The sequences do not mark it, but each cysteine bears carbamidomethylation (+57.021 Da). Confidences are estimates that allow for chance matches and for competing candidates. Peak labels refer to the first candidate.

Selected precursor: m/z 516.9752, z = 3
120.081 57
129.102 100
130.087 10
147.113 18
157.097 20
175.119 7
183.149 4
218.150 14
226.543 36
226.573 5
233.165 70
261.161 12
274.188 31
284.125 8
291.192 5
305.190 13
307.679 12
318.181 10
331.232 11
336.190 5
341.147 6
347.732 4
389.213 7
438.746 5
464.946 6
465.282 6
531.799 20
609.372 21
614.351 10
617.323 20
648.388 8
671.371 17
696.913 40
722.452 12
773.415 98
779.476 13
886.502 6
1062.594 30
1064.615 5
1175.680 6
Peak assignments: 147.113 = y1; 218.150 = y2; 331.232 = y3; 614.351 = y6; 307.679 = y6++; 671.371 = y7; 336.190 = y7++; 648.388 = y12++; 696.913 = y13++; 464.946 = y13+++; 157.097 = b2; 130.087 = y1-NH3; 129.102 = a2; 284.125 = int. PAD; 341.147 = int. GPAD; 609.372 = int. PLRLE; 722.452 = int. PLRLEI; 465.282 = y13+++ M+1
Peptide call: GVPLRLEIGPADLAK
Certainty: 50%
Close rivals: GVPLRLEIGPADIAK (50%)
I/L variants: identical fragment masses.
Neutral mass: 1547.904 Da

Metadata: Biological source: Fomitopsis pinicola. The protease here was trypsin. Note that the instrument was Orbitrap Exploris 480.